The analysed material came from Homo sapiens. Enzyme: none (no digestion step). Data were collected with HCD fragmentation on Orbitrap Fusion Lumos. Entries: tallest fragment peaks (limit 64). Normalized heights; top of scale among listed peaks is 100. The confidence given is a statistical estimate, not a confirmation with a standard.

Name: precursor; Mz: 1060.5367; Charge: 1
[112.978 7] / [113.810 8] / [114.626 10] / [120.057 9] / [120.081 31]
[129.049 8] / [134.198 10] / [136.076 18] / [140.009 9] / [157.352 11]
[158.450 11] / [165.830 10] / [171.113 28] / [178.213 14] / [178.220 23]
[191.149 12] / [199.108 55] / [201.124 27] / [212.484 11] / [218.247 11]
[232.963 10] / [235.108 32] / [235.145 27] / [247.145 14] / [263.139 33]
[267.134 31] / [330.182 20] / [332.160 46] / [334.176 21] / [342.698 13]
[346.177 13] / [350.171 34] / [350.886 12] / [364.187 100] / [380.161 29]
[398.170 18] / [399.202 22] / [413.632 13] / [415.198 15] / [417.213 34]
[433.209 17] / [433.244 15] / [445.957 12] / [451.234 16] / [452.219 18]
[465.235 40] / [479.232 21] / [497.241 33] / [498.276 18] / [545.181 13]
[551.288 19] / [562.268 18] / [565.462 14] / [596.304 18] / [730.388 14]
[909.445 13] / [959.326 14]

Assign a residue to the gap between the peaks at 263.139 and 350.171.
Measured gap 87.032 versus residue mass 87.032: a match to serine (S).

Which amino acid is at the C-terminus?
That is phenylalanine (F).

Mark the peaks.
y2 +TF (267.134) | y3 +P (364.187) | y4 +T (465.235) | b2 +VY (263.139) | b3 +S (350.171) | b4 +F (497.241) | b5 +V (596.304) | y3-H2O (346.177) | b4-H2O (479.232) | a2 (235.145) | SFV internal (334.176) | YSF-H2O internal (380.161) | YSF internal (398.170) | immonium F (120.081) | immonium Y (136.076)

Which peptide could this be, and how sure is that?
#1 VYSFVTPTF 99%

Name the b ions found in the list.
b2, b3, b4 and b5.

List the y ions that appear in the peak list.
y2, y3 and y4.

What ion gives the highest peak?
m/z 364.187 is identified as y3, representing the last 3 residues (PTF), charge 1+.